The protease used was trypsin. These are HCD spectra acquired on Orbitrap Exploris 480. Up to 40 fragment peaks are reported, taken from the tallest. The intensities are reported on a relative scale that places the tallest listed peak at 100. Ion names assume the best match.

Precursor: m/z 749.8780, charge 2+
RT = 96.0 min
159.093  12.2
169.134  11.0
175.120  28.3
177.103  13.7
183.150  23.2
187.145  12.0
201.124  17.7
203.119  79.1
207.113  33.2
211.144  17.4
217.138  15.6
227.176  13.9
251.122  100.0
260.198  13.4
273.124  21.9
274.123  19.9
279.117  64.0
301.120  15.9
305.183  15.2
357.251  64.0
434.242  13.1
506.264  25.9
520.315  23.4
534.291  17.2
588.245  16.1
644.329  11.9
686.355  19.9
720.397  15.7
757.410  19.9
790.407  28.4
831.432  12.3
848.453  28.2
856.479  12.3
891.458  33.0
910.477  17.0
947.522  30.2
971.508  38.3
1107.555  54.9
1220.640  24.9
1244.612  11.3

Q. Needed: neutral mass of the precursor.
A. First m/z − 1.00728, then × 2: 1497.741 Da.

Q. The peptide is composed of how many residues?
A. Number of residues: 12.

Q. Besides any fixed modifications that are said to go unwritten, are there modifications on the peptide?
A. Yes; carbamidomethylation on C4.

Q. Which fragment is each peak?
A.
  260.198 y2
  357.251 y3
  520.315 y4
  720.397 y6
  848.453 y7
  947.522 y8
  1107.555 y9
  1220.640 y10
  279.117 b2
  831.432 y7-NH3
  251.122 a2
  183.150 internal-PI-CO
  211.144 internal-PI
  274.123 internal-IC[Carbamidomethyl]

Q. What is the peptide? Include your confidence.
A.
1) FMIC[Carbamidomethyl]VQEAYPIK (almost certain)
Another precursor seems to contribute: DLKADTIVDVATLTGAQGTATGK/3 at m/z 749.40, with y3 305.183, y6 534.291, b6 644.329, b7 757.410, y9 790.407, b8 856.479, y10 891.458, b9 971.508